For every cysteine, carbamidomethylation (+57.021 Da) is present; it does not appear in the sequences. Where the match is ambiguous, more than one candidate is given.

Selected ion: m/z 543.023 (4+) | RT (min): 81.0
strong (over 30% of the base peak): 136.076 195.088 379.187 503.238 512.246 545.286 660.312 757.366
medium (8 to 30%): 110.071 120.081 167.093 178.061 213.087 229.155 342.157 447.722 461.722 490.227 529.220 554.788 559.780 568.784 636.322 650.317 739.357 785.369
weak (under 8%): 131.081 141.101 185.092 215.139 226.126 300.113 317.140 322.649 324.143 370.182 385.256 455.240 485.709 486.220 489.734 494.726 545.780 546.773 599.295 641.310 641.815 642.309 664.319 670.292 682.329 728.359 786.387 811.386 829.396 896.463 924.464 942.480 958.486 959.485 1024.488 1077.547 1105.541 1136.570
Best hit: GHFLSGWHTIYLPDCRPL
ID confidence: very high
Calculated monoisotopic mass: 2168.0626 Da
Backbone bonds with an ion: 14 of 17
Species: Homo sapiens
Precursor neutral mass: 2168.063 Da
Residues whose order the peaks leave open: G1-H2, S5-G6, P17-L18
What each peak is:
imm. H: 110.071
imm. F: 120.081
imm. Y: 136.076
a2+: 167.093
int. PD-CO: 185.092
b2+: 195.088
int. PD: 213.087
int. TI: 215.139
y2+: 229.155
int. CR: 317.140
b3-H2O+: 324.143
b3+: 342.157
y6-H2O++: 370.182
y6++: 379.187
y3+: 385.256
b4+: 455.240
b8++: 461.722
b9-H2O++: 503.238
b9++: 512.246
int. PDCR: 529.220
y4+: 545.286
b10-H2O++: 559.780
b10++: 568.784
b6+: 599.295
b11-H2O++: 641.310
b11-H2O++ M+1: 641.815
y5-H2O+: 642.309
b11++: 650.317
y5+: 660.312
y6-H2O+: 739.357
y6+: 757.366
b7+: 785.369
b10+: 1136.570

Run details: Organism(s): Homo sapiens. Sample conditions: material: hemodialysis membrane eluate; clinical group: end stage renal disease; treatment: hemodialysis; extract: chaotropic buffer elution; time: day 9; method: Orbitrap Exploris 480 with FAIMS. The sample was digested using trypsin. Which fragmentation method? HCD.